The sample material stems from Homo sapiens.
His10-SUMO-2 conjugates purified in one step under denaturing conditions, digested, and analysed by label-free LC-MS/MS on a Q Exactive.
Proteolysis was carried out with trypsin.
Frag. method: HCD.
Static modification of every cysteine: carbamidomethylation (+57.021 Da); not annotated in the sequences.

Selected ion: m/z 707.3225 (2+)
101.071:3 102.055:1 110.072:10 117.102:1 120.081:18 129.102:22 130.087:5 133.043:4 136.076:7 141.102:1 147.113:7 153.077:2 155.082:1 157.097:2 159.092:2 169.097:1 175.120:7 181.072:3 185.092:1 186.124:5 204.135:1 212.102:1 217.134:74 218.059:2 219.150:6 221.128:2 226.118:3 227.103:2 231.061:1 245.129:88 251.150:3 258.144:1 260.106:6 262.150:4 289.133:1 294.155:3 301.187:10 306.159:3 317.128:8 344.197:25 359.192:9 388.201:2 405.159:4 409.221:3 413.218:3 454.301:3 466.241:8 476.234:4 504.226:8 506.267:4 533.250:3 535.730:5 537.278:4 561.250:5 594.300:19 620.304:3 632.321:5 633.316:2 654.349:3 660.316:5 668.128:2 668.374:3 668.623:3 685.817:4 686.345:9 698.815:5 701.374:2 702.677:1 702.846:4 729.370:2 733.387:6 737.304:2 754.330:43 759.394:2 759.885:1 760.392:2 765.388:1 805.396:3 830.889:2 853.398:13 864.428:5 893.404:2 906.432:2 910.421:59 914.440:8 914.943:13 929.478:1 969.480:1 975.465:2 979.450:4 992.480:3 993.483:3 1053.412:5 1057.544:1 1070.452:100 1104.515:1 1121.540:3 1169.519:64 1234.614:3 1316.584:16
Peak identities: 120.081 (Imm-F); 129.102 (GV-CO internal); 133.043 (Imm-C(cam)); 157.097 (GV internal); 175.120 (y1); 217.134 (a2); 218.059 (CG internal); 245.129 (b2); 260.106 (VC internal); 262.150 (y2); 317.128 (VCG internal); 344.197 (b3); 409.221 (y3); 466.241 (y4); 476.234 (a4); 504.226 (b4); 533.250 (a5); 535.730 (y10++); 537.278 (y5); 561.250 (b5); 594.300 (y6); 632.321 (a6); 660.316 (b6); 698.815 (parent-NH3++); 737.304 (y7-NH3); 754.330 (y7); 853.398 (y8); 910.421 (y9); 1070.452 (y10); 1169.519 (y11); 1316.584 (y12)
Candidate sequences:
- PFVCGVCGAGFSR, probability 0.99
Chemical formula: C61H92N18O17S2; Theoretical neutral mass: 1412.6329 Da; Precursor error: -1.8 ppm; Backbone bonds with an ion: 12 of 12; Protein: Zinc finger protein 316 (ZNF316, A6NFI3); Position in protein: 774-786; Species: Homo sapiens; Precursor neutral mass: 1412.630 Da; Residues the ladder does not order: none